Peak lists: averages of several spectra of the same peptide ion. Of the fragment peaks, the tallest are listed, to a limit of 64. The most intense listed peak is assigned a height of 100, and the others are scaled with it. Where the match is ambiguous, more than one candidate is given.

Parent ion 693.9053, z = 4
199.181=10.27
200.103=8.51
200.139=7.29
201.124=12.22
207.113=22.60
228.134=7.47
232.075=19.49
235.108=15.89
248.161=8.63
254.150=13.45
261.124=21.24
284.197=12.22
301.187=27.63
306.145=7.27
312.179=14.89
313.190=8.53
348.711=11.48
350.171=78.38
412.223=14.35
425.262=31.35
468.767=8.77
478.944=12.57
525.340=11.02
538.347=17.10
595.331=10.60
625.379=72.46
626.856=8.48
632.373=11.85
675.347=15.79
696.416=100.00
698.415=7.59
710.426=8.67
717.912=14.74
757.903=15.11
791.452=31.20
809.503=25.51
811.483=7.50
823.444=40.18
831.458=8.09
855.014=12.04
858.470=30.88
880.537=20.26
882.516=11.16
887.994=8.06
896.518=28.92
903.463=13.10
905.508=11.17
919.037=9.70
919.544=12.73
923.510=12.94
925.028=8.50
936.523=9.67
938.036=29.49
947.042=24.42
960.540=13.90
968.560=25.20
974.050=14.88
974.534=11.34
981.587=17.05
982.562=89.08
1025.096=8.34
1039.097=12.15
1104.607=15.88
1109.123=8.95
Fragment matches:
- y2, 312.18
- y3, 425.26
- y4, 538.35
- y5, 625.38
- y5(2+), 313.19
- y6, 696.42
- y6(2+), 348.71
- y7, 809.50
- y8, 880.54
- y9, 981.59
- y15(2+), 855.01
- y16(2+), 919.04
- b5, 595.33
- b7, 823.44
- b7(2+), 412.22
- b8, 936.52
- b8(2+), 468.77
- b12(2+), 717.91
- b12(3+), 478.94
- b13(2+), 791.45
- b15(2+), 896.52
- b16(2+), 947.04
- b17(2+), 982.56
- b18(2+), 1039.10
- b14-17(2+), 831.46
- b15-17(2+), 887.99
- b16-18(2+), 938.04
- b17-17(2+), 974.05
- b20-18(2+), 1109.12
- int. NL-28, 200.14
- int. SI, 201.12
- int. NL, 228.13
- y16(2+) isotope, 919.54
Peptide call: QRPVNLDLQTIRFPITAIASILHR
Match probability: 99%
Could also be: nothing close
Molecular formula: C125H210N38O33
Monoisotopic mass: 2771.5923 Da
Taxon: Escherichia coli
Stretches of unproven order: Q1-N5, L6-D7, T10-R12, P14-I15, H23-R24

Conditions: Biological source: Escherichia coli. How were the ions fragmented? By HCD.